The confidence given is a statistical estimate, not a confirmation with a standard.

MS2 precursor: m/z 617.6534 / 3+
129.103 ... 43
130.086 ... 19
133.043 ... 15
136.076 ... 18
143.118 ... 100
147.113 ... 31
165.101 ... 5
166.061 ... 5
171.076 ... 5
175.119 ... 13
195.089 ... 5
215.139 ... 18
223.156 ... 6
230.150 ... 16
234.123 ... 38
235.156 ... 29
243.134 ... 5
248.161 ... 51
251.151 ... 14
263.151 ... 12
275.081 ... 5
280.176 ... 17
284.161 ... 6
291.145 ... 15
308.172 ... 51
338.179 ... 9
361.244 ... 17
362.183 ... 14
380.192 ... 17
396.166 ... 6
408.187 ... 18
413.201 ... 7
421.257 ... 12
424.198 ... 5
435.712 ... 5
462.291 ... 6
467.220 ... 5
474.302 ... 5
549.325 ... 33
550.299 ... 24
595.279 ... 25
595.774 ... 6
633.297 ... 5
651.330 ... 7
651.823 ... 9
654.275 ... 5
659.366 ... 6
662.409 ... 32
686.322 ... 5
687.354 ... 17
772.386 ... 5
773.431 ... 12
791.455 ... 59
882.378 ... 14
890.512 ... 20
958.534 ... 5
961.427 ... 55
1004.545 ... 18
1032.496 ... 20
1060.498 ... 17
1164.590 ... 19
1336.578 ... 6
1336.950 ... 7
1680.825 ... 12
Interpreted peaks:
147.113: y1 +K
248.161: y2 +T
361.244: y3 +L
462.291: y4 +T
549.325: y5 +S
662.409: y6 +L
791.455: y7 +E
890.512: y8 +V
1164.590: y10 +C[+57.0215]N
651.330: y11^2 +H
772.386: y13^2 +LE
1680.825: y14 +H
308.172: b2 +[+57.0215]-LH
421.257: b3 +L
550.299: b4 +E
687.354: b5 +H
424.198: b6^2 +C[+57.0215]
961.427: b7 +N
1060.498: b8 +V
595.279: b9^2 +E
651.823: b10^2 +L
129.103: y1-H2O
130.086: y1-NH3
230.150: y2-H2O
773.431: y7-H2O
686.322: b11-H2O^2
143.118: a1
280.176: a2
659.366: a5
215.139: internal-TL
223.156: internal-HL-CO
243.134: internal-LE
251.151: internal-HL
275.081: internal-C[+57.0215]N
362.183: internal-HLE-H2O
380.192: internal-HLE
133.043: imm C(cam)
Candidate: [+57.0215]-LHLEHC[+57.0215]NVELSTLTK (prob. 60%) or LH[+57.0215]LEHC[+57.0215]NVELSTLTK (prob. 25%)
Protein match: Adenosylhomocysteinase (BJF96_g5168, A0A2J8F7L7)
Location: 414-428
Organism: Verticillium dahliae
Neutral mass: 1849.938 Da

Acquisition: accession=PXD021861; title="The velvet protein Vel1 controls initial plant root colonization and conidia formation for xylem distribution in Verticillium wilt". Sample source (organism): Verticillium dahliae JR2. Sample conditions: strain: JR2; material: mycelium; medium: potato dextrose medium; time: 72 h growth; extract: GFP-Trap affinity pull-down. The proteins were cleaved with trypsin. Measured on Q Exactive HF. Peaks come from MaxQuant's processed lists, in which most multiply charged fragments are given as 1+.